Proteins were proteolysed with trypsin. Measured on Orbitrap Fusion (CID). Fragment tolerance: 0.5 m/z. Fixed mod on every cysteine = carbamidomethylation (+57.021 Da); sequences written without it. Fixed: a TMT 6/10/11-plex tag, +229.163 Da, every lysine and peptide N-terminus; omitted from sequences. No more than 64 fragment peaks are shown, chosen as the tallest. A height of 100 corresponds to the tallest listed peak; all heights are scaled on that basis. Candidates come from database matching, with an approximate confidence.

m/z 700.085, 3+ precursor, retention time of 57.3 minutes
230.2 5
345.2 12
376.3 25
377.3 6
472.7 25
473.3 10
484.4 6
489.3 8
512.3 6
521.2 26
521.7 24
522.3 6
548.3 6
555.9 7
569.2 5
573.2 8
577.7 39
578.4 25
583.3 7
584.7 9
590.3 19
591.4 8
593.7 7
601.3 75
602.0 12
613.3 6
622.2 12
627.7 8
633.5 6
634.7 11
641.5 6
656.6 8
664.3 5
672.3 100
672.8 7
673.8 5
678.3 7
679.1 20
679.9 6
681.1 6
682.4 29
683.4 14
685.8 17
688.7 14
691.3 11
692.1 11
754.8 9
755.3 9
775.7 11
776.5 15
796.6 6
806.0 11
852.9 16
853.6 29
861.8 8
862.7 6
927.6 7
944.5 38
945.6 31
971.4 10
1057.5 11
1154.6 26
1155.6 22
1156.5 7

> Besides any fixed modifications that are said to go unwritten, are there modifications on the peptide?
None.

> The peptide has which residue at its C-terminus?
The residue is lysine (K).

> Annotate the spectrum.
- 376.3: y1 +K
- 489.3: y2 +L
- 590.3: y3 +T
- 944.5: y7
- 1057.5: y8 +L
- 622.2: y10++ +QG
- 685.8: y11++ +Q
- 521.2: b8++
- 1154.6: b9 +L
- 577.7: b9++
- 755.3: b13++
- 512.3: b8-H2O++
- 796.6: b14-H2O++
- 852.9: b15-H2O++
- 377.3: y1 13C
- 591.4: y3 13C
- 1155.6: b9 13C

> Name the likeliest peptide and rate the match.
- EIANAQQGLPSGITLK (very high, 99%)

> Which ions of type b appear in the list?
b8, b9 and b13.

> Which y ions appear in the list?
y1, y2, y3, y7, y8, y10 and y11.

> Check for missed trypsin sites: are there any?
Missed sites: 0.